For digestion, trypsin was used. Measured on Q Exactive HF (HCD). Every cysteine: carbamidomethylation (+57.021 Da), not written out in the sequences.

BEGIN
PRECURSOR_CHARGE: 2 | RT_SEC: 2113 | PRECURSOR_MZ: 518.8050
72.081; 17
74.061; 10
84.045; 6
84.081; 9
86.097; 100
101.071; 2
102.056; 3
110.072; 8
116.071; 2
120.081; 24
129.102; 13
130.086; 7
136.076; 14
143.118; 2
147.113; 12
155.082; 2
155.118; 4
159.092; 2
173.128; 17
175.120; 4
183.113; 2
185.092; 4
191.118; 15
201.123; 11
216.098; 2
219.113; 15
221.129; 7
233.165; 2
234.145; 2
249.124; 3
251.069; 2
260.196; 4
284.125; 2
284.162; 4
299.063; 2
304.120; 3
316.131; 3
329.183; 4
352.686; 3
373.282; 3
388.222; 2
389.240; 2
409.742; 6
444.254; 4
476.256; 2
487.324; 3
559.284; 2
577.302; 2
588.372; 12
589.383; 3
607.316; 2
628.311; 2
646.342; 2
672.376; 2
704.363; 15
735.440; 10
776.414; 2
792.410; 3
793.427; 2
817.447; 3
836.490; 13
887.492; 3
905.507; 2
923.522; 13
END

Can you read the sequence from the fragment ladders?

The precursor appears at m/z 518.8050 with charge 2+; its neutral mass is 1035.595 Da.

Reading the y ions from the C-terminus, with water plus a proton (19.018) as the start:
y1 147.113: +128.095 = K
y2 260.196: +113.083 = L/I
y3 373.282: +113.086 = L/I
y4 487.324: +114.042 = N
y5 588.372: +101.048 = T
y6 735.440: +147.068 = F
y7 836.490: +101.050 = T
y8 923.522: +87.032 = S
Whole peptide (MH+) minus the last y ion: 113.08 = L/I

For the matched peptide, LSTFTNLLK, the calculated mass is 1035.596 Da. Telling L from I takes more than these masses.

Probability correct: 99%
Assignments:
ion	m/z
immonium L/I	86.097
immonium F	120.081
a2	173.128
y7	836.490
y1-H2O	129.102
y8	923.522
y1	147.113
y5	588.372
b2	201.123
y6	735.440
immonium T	74.061
immonium K-NH3	84.081
y1-NH3	130.086
internal-TF-CO	221.129
y7-H2O++	409.742
internal-TNL	329.183
y2	260.196
b3-H2O	284.162
y4	487.324
internal-TF	249.124
y3	373.282
b2-H2O	183.113
y8-H2O	905.507
internal-TN	216.098